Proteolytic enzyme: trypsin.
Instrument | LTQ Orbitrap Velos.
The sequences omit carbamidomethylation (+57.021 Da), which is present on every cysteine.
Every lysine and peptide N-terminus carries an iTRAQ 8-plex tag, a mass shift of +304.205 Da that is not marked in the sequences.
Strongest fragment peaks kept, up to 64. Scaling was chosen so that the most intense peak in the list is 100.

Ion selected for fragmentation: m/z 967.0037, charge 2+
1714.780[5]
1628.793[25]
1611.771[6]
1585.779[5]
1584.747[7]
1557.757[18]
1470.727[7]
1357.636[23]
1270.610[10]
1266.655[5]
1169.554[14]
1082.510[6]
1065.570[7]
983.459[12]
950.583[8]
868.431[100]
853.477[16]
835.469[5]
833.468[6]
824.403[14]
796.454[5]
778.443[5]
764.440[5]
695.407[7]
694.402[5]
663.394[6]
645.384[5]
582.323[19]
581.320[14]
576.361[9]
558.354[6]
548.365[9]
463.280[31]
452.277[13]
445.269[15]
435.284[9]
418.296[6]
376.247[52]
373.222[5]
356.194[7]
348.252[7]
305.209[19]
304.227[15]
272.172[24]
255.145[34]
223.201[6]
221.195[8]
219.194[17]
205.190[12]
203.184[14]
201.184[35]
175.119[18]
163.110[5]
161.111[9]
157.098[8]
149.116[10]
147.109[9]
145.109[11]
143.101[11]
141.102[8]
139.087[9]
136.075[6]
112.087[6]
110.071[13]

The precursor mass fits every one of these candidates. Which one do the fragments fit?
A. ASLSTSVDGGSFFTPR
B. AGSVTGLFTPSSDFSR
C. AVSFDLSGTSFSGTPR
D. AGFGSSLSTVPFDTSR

A, ASLSTSVDGGSFFTPR. b and y ions with a match: 18 for A, 3 for B, 5 for C and 3 for D.

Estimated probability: 99%
What each peak is:
mz,ion
112.087,imm R-NH3
175.119,y1+
255.145,y2-NH3+
272.172,y2+
348.252,a1+
356.194,y3-NH3+
373.222,y3+
376.247,b1+
435.284,a2+
445.269,b2-H2O+
463.280,b2+
548.365,a3+
558.354,b3-H2O+
576.361,b3+
645.384,b4-H2O+
663.394,b4+
764.440,b5+
833.468,b6-H2O+
868.431,y8+
983.459,y9+
1065.570,b8+
1082.510,y10+
1169.554,y11+
1266.655,b11+
1270.610,y12+
1357.636,y13+
1470.727,y14+
1557.757,y15+